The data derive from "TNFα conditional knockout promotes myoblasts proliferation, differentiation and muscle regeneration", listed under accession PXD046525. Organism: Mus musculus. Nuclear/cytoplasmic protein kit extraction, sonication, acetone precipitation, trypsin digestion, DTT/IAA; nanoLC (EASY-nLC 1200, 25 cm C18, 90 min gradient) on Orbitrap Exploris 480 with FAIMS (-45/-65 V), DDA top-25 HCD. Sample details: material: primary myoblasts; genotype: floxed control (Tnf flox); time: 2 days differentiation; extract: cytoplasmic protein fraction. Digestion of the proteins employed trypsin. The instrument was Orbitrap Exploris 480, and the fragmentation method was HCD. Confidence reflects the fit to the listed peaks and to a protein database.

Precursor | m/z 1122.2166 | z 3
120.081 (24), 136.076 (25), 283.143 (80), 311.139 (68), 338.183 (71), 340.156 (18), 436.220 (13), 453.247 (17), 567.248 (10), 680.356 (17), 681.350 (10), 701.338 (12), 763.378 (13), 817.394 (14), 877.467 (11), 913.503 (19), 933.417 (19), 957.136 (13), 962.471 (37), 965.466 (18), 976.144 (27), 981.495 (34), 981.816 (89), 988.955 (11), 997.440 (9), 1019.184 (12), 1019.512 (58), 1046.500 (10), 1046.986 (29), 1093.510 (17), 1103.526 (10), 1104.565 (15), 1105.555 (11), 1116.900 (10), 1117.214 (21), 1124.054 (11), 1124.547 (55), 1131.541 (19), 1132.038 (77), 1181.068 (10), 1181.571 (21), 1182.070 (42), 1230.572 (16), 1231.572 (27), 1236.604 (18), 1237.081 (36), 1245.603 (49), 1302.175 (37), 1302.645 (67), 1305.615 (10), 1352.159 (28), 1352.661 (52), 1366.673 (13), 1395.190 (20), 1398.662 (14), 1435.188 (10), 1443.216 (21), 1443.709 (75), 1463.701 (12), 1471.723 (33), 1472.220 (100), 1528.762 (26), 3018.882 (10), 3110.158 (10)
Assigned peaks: y2+ (338.18) | y4+ (567.25) | y6+ (817.39) | y8+ (1093.51) | y9+ (1230.57) | y19++ (1131.54) | y20++ (1181.07) | b2+ (311.14) | b7+ (763.38) | y21-NH3++ (1236.60) | a2+ (283.14) | imm(F) (120.08) | imm(Y) (136.08) | y20++ isotope (1181.57) | y20++ 2nd isotope (1182.07)
Shortlist:
- FYIGPGQIQVGIVQYGEDAVHEFHLNDYR | very likely
PTMs: none
Chemical formula: C155H222N40O45
Precursor mass error: -1.0 ppm
Intensity explained: 25%
Protein: Integrin alpha-11 (Itga11, P61622)
Precursor neutral mass: 3363.628 Da
Order taken from the database: F1-Y2, I3-Q7, I8-Q9, G11-V20, E22-F23, H24-L25, N26-D27, Y28-R29